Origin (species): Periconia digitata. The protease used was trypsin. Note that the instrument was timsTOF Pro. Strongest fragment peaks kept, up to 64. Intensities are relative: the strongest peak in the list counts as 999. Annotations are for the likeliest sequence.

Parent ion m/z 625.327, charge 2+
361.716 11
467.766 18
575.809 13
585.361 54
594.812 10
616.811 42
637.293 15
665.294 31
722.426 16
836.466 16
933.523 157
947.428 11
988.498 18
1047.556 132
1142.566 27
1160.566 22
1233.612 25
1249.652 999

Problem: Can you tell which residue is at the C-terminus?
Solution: Arginine (R).

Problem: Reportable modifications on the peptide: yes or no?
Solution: Nope.

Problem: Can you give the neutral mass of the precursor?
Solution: 1248.639 Da; that is (m/z − 1.00728) times 2.

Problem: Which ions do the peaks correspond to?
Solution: 361.716 y6++ | 585.361 y5 | 616.811 precursor-NH3++ | 665.294 b6 | 722.426 y6 | 836.466 y7 | 933.523 y8 | 988.498 b9 | 1047.556 y9 | 1249.652 precursor

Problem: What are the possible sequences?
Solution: TTNPNHPLLSR
Conf.: firm

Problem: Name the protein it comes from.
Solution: Multifunctional fusion protein (PDIGIT_LOCUS550, A0A9W4XD73), residues 451 to 461.

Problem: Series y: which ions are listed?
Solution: y5, y6, y7, y8 and y9.